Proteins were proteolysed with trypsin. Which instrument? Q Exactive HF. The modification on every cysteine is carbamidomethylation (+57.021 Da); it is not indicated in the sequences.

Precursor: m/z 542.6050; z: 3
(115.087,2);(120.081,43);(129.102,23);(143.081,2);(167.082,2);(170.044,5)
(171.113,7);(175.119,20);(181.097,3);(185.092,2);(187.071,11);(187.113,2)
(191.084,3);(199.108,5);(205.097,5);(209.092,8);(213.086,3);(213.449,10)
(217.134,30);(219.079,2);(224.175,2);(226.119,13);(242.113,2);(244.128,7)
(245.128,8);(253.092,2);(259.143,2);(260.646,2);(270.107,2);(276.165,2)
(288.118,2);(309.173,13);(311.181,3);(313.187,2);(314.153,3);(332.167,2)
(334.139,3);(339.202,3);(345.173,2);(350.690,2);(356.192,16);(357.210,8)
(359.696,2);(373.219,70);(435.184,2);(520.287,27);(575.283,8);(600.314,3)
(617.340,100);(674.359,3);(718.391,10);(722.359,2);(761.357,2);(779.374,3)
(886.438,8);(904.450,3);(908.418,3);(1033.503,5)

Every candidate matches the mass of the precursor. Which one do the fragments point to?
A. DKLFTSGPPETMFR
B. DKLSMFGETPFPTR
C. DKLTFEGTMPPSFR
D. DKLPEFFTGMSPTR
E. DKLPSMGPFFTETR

B
Match counts for b and y ions: 3 for A, 17 for B, 3 for C, 6 for D and 4 for E.

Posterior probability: 99%
Interpreted peaks:
- y5, 617.340
- y3, 373.219
- immonium F, 120.081
- PF-CO internal, 217.134
- y4, 520.287
- y1, 175.119
- y3-NH3, 356.192
- b2-H2O, 226.119
- y5 2+, 309.173
- GE internal, 187.071
- y6, 718.391
- b5, 575.283
- PF internal, 245.128
- y8-H2O, 886.438
- b3, 357.210
- b2, 244.128
- TP-CO internal, 171.113
- y9-H2O, 1033.503
- FG internal, 205.097
- TP internal, 199.108
- y8, 904.450
- y5-NH3, 600.314
- FGE internal, 334.139
- b3-H2O, 339.202
- SM-CO internal, 191.084
- b8, 908.418
- TP-H2O internal, 181.097
- b7, 779.374
- GET internal, 288.118
- y2, 276.165
- y4 2+, 260.646
- b6, 722.359
- FGET internal, 435.184
- SM internal, 219.079
- y3 2+, 187.113
- GET-H2O internal, 270.107
- y2-NH3, 259.143
- y6 2+, 359.696
- y6-H2O 2+, 350.690
- b7-H2O, 761.357